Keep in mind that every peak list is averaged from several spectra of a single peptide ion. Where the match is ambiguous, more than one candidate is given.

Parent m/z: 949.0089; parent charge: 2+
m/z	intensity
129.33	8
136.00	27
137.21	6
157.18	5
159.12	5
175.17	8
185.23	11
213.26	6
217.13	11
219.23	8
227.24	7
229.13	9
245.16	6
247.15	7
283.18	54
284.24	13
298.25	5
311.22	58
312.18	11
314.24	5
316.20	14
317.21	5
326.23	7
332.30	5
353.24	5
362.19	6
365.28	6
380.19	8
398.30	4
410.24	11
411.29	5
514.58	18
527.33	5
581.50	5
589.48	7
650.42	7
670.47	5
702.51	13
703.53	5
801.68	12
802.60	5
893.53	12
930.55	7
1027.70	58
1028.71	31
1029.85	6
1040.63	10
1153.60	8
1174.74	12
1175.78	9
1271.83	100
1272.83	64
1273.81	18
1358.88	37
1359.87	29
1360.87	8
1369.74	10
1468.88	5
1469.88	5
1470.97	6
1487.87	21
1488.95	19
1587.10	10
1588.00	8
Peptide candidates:
  YFVESPFPEVLSTLLR, probability 0.99
Molecular formula: C91H137N19O25; Monoisotopic mass: 1896.0033 Da; Cleavages seen: 11 of 15
Peak assignments:
129.33	8	none
136.00	27	none
137.21	6	none
157.18	5	y1-H2O+
159.12	5	none
175.17	8	y1+
185.23	11	none
213.26	6	none
217.13	11	none
219.23	8	none
227.24	7	none
229.13	9	none
245.16	6	none
247.15	7	none
283.18	54	a2+
284.24	13	none
298.25	5	none
311.22	58	b2+
312.18	11	none
314.24	5	none
316.20	14	none
317.21	5	none
326.23	7	none
332.30	5	none
353.24	5	none
362.19	6	none
365.28	6	none
380.19	8	none
398.30	4	none
410.24	11	b3+
411.29	5	none
514.58	18	y9++
527.33	5	none
581.50	5	none
589.48	7	y5+
650.42	7	none
670.47	5	none
702.51	13	y6+
703.53	5	y6+ 13C
801.68	12	y7+
802.60	5	y7+ 13C
893.53	12	none
930.55	7	y8+
1027.70	58	y9+
1028.71	31	y9+ 13C
1029.85	6	none
1040.63	10	none
1153.60	8	none
1174.74	12	y10+
1175.78	9	y10+ 13C
1271.83	100	y11+
1272.83	64	y11+ 13C
1273.81	18	none
1358.88	37	y12+
1359.87	29	y12+ 13C
1360.87	8	none
1369.74	10	none
1468.88	5	a13+
1469.88	5	y13-H2O+
1470.97	6	y13-NH3+
1487.87	21	y13+
1488.95	19	y13+ 13C
1587.10	10	y14+
1588.00	8	y14+ 13C

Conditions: Derived from Zea mays. Fragmentation: HCD. MS2 resolution: low (0.5 m/z tolerance).